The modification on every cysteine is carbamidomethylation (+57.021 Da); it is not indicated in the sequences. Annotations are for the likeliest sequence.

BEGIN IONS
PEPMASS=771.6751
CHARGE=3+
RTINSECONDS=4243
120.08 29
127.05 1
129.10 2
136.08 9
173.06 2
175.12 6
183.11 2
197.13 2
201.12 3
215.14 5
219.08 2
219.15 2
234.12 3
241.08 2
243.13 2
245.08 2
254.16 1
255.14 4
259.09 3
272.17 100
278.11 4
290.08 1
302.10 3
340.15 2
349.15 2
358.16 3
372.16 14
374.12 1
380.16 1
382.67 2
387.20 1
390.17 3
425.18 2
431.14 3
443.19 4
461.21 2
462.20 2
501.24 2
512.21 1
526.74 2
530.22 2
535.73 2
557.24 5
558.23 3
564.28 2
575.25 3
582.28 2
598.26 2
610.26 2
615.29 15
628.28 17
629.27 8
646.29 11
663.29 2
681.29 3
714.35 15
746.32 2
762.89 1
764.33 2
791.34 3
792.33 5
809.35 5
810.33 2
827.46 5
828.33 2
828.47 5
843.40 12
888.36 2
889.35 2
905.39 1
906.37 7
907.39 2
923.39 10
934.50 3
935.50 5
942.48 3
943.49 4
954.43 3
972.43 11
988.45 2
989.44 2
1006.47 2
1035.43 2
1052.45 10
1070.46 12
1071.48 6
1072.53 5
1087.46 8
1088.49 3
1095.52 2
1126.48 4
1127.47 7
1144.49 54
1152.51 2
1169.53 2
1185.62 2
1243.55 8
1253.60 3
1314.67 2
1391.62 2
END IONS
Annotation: 175.12 [y1] | 272.17 [y2] | 387.20 [y3] | 501.24 [y4] | 615.29 [y5] | 714.35 [y6] | 843.40 [y7] | 972.43 [y8] | 1087.46 [y9] | 1144.49 [y10] | 1243.55 [y11] | 243.13 [b2] | 390.17 [b3] | 461.21 [b4] | 575.25 [b5] | 646.29 [b6] | 809.35 [b7] | 923.39 [b8] | 1070.46 [b9] | 1169.53 [b10] | 254.16 [y2-H2O] | 255.14 [y2-NH3] | 598.26 [y5-NH3] | 954.43 [y8-H2O] | 1126.48 [y10-H2O] | 1127.47 [y10-NH3] | 372.16 [b3-H2O] | 443.19 [b4-H2O] | 557.24 [b5-H2O] | 558.23 [b5-NH3] | 628.28 [b6-H2O] | 791.34 [b7-H2O] | 792.33 [b7-NH3] | 905.39 [b8-H2O] | 906.37 [b8-NH3] | 1006.47 [b9-CH4SO] | 1052.45 [b9-H2O] | 1152.51 [b10-NH3] | 215.14 [a2] | 173.06 [int. GD] | 219.08 [int. M(+15.99)A] | 241.08 [int. EE-H2O] | 245.08 [int. DE] | 259.09 [int. EE] | 278.11 [int. YN] | 302.10 [int. GDE] | 340.15 [int. EEV-H2O] | 358.16 [int. EEV] | 374.12 [int. DEE] | 425.18 [int. YNF] | 431.14 [int. GDEE] | 120.08 [immonium F] | 136.08 [immonium Y]
ID: ELM(+15.99)ANAYNFVGDEEVNNDPR, secure, 99%
Calculated monoisotopic mass: 2312.0015 Da; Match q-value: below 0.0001; Protein's organism: Pisum sativum; Residues whose order the peaks leave open: E1-L2

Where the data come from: The sample was prepared from Lathyrus oleraceus. Conditions of this sample: material: chloroplast membrane fraction; extract: sucrose gradient membrane fraction, in-gel tryptic digest. The digest was prepared with trypsin. Instrument | Orbitrap Eclipse.